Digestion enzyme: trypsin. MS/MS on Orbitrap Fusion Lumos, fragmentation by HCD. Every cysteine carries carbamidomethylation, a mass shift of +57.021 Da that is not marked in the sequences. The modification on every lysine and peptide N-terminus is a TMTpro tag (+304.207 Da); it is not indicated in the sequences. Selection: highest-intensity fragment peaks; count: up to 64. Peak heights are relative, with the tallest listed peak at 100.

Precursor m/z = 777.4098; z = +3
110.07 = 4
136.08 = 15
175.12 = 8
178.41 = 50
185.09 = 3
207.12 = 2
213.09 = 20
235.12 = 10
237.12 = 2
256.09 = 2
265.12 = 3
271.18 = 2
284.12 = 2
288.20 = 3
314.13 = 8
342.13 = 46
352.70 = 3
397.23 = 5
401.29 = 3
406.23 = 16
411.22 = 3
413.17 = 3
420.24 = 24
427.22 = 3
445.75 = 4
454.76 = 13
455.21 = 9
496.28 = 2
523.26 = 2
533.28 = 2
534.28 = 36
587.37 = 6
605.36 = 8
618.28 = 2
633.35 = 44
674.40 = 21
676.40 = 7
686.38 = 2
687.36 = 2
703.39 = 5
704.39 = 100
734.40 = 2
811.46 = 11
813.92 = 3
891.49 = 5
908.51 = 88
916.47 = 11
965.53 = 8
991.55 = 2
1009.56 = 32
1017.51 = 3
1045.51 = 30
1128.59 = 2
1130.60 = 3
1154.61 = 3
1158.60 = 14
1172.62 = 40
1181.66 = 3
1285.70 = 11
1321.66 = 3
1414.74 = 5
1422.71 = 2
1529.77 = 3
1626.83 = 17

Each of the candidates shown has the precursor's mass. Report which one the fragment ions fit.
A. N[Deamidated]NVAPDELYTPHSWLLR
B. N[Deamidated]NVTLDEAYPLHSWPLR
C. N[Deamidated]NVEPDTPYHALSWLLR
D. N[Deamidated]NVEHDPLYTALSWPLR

The answer is N[Deamidated]NVAPDELYTPHSWLLR, option A. Matched b and y ions per candidate: 25 for A, 9 for B, 8 for C and 5 for D.

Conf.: fairly high
Other possibilities: NN[Deamidated]VAPDELYTPHSWLLR - very low
Assigned peaks (top candidate): 175.12: y1; 288.20: y2; 401.29: y3; 587.37: y4; 674.40: y5; 811.46: y6; 406.23: y6²⁺; 908.51: y7; 454.76: y7²⁺; 1009.56: y8; 1172.62: y9; 1285.70: y10; 1414.74: y11; 1529.77: y12; 1626.83: y13; 813.92: y13²⁺; 420.24: b1; 534.28: b2; 633.35: b3; 704.39: b4; 916.47: b6; 1045.51: b7; 1158.60: b8; 1321.66: b9; 1422.71: b10; 271.18: y2-NH3; 397.23: y6-H2O²⁺; 891.49: y7-NH3; 445.75: y7-H2O²⁺; 991.55: y8-H2O; 496.28: y8-H2O²⁺; 1154.61: y9-H2O; 686.38: b4-H2O; 687.36: b4-NH3; 605.36: a3; 676.40: a4; 1017.51: a7; 1130.60: a8; 185.09: int PD-CO; 207.12: int PH-CO; 213.09: int PD; 235.12: int PH; 237.12: int YT-CO; 265.12: int YT; 284.12: int APD; 342.13: int PDE; 413.17: int APDE; 455.21: int PDEL; 618.28: int PDELY; 734.40: int PHSWLL; 110.07: immonium H; 136.08: immonium Y